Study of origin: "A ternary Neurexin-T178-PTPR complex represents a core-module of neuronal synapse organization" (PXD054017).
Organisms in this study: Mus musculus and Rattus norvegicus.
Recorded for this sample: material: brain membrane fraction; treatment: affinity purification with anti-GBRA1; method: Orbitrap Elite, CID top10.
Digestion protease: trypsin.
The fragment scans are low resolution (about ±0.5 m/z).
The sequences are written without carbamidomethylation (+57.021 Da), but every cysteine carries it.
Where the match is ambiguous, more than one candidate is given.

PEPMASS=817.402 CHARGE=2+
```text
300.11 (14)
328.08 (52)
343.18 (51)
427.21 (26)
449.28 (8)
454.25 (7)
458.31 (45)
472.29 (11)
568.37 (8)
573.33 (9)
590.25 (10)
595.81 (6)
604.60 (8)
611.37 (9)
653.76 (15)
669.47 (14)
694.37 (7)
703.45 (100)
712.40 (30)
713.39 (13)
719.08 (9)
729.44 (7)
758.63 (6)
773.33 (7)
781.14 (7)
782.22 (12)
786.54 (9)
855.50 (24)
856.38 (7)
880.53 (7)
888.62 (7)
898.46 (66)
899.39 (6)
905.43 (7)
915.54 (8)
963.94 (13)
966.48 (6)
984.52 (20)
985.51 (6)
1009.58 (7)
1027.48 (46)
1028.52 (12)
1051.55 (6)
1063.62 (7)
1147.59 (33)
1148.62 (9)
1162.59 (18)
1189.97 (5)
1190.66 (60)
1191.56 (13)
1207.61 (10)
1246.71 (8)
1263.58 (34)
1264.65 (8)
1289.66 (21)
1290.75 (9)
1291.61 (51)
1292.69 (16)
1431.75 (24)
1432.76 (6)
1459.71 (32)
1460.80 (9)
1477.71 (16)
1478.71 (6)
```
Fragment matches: {"y3 +PAR": 343.18, "y4 +E": 472.29, "y6 +TR": 729.44, "y7 +W": 915.54, "y7^2": 458.31, "y9 +YE": 1207.61, "y9^2": 604.60, "y10^2 +V": 653.76, "y11^2 +V": 703.45, "b3 +[Formyl]-AEV": 328.08, "b4 +V": 427.21, "b5 +Y": 590.25, "b7 +EW": 905.43, "b9 +TR": 1162.59, "b10 +E": 1291.61, "b12 +PA": 1459.71, "y4-H2O": 454.25, "y5-NH3": 611.37, "y6-NH3": 712.40, "y7-NH3": 898.46, "y7-H2O^2": 449.28, "y8-NH3": 1027.48, "y10-NH3": 1289.66, "y11-H2O^2": 694.37, "a3": 300.11, "y6-NH3 isotope": 713.39, "y7-NH3 isotope": 899.39, "y8-NH3 isotope": 1028.52, "y10-NH3 isotope": 1290.75, "b10 isotope": 1292.69, "b12 isotope": 1460.80}
Assignment: [Formyl]-AEVVYEWTREPAR
Est. probability: 85%
Next best: another sequence or form (prob. 15%)
Mods: formylation on the N-terminus | Monoisotopic mass: 1632.7896 Da | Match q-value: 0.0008 | Taxon: Mus musculus | Precursor neutral mass: 1632.789 Da